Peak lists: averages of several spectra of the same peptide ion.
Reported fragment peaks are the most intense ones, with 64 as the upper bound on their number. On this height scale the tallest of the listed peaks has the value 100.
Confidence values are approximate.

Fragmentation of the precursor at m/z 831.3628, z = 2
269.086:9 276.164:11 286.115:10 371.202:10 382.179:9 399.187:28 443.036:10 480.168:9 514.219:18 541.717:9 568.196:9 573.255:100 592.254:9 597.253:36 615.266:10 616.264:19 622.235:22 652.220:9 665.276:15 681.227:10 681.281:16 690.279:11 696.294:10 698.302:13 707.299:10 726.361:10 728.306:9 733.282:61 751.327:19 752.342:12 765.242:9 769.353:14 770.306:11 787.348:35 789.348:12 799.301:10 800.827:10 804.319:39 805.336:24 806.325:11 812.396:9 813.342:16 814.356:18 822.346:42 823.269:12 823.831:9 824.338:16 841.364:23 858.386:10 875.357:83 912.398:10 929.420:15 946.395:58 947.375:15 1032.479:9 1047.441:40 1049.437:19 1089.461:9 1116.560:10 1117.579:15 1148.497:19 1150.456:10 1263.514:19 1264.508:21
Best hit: NGNLDTTAAAC[Carbamidomethyl]PEN[Deamidated]GR
How sure: 0.99
PTMs: carbamidomethylation on C11 and deamidation on N14
Formula: C64H104N22O28S
Monoisotopic mass: 1660.7111 Da
Explained intensity: 56%
Backbone bonds with an ion: 9 of 15
Residues whose order the peaks leave open: N1-N3, P12-R16
Ions assigned:
269.086	b_3-NH3+
286.115	b_3+
514.219	b_5+
573.255	y_5+
597.253	b_6-H2O+
615.266	b_6+
698.302	b_7-H2O+
733.282	y_6+
787.348	b_8+
804.319	y_7+
822.346	parent-H2O++
841.364	b_9-NH3+
858.386	b_9+
875.357	y_8+
912.398	b_10-NH3+
929.420	b_10+
946.395	y_9+
1047.441	y_10+
1089.461	b_11+
1148.497	y_11+
1263.514	y_12+
1264.508	y_12+ 13C

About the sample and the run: The biological material was derived from Zea mays. The spectra were recorded with CID fragmentation.